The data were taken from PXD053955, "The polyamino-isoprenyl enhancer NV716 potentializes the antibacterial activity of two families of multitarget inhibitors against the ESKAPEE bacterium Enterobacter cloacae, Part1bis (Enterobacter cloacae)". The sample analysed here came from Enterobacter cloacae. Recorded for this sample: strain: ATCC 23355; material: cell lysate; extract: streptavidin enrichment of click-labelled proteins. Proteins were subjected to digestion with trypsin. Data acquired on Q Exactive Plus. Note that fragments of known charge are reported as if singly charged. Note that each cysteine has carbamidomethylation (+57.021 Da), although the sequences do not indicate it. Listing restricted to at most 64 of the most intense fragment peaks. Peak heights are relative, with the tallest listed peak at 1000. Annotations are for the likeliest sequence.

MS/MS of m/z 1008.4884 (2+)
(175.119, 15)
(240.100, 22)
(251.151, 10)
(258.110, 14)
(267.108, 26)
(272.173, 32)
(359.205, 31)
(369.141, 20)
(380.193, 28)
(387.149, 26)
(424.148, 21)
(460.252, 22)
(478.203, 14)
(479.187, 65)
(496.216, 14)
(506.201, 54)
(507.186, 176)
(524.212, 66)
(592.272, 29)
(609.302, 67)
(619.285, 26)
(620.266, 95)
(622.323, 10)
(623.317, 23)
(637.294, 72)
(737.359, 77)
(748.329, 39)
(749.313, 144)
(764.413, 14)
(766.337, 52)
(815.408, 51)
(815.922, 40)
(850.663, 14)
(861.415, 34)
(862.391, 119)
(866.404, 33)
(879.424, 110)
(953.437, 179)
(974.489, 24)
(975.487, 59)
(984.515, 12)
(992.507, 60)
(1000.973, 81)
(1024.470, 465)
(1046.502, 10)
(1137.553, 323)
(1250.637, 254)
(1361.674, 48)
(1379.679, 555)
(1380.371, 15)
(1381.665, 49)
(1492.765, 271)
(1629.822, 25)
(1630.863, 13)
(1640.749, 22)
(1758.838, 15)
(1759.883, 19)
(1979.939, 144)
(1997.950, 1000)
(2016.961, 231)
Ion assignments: y1 (175.119) | y2 (272.173) | y3 (359.205) | y4 (460.252) | y5 (623.317) | y6 (737.359) | y7 (866.404) | y8 (953.437) | y9 (1024.470) | y10 (1137.553) | y11 (1250.637) | y12 (1379.679) | y13 (1492.765) | y14 (1629.822) | y14(2+) (815.408) | b2 (258.110) | b3 (387.149) | b4 (524.212) | b5 (637.294) | b6 (766.337) | b7 (879.424) | b8 (992.507) | y12-H2O (1361.674) | b2-H2O (240.100) | b3-H2O (369.141) | b4-H2O (506.201) | b4-NH3 (507.186) | b5-H2O (619.285) | b5-NH3 (620.266) | b6-H2O (748.329) | b6-NH3 (749.313) | b7-H2O (861.415) | b7-NH3 (862.391) | b8-H2O (974.489) | b8-NH3 (975.487) | b9-NH3 (1046.502) | b14-NH3 (1640.749) | a4 (496.216) | a5 (609.302) | int HI (251.151) | int EH (267.108) | int EHI (380.193)
Putative IDs:
  QEEHIELIASENYTSPR 99%
Formula: C86H134N24O32
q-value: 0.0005